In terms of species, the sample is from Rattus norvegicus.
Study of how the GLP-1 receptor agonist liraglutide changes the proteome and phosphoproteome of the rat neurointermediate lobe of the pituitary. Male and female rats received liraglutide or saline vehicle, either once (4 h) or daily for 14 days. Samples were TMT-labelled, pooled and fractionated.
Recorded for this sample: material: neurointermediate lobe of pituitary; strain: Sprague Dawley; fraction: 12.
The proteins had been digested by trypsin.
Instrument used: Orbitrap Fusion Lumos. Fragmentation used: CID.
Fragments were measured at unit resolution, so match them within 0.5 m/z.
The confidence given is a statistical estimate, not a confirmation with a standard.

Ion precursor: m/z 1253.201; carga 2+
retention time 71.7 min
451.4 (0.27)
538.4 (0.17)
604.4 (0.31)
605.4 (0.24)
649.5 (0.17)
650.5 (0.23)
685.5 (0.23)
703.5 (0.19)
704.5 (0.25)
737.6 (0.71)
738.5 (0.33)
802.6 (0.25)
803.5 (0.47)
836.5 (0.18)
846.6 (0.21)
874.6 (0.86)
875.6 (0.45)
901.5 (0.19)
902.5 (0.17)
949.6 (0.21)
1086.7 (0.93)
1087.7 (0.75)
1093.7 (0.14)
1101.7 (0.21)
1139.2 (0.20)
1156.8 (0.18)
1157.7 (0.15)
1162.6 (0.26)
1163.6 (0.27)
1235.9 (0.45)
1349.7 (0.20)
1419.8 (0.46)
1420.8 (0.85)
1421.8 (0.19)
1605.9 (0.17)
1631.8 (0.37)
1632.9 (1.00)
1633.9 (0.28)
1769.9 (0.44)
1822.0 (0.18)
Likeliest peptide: (tmtpro)-K(tmtpro)HPDASVNFSEFSK(tmtpro), probability 99%
Modifications: a TMTpro tag on the N-terminus, a TMTpro tag on K1 and a TMTpro tag on K14 | Elemental formula: C95[13C]21H180N22[15N]6O32 | Stretches of unproven order: P3-D4, S6-V7, N8-F9, S10-E11
Fragment matches:
451.4 → y1
538.4 → y2
685.5 → y3
901.5 → y5
1162.6 → y7
1419.8 → y10
1631.8 → y12
737.6 → b1
874.6 → b2
1086.7 → b4
1157.7 → b5
846.6 → a2
738.5 → b1 isotope
875.6 → b2 isotope
1087.7 → b4 isotope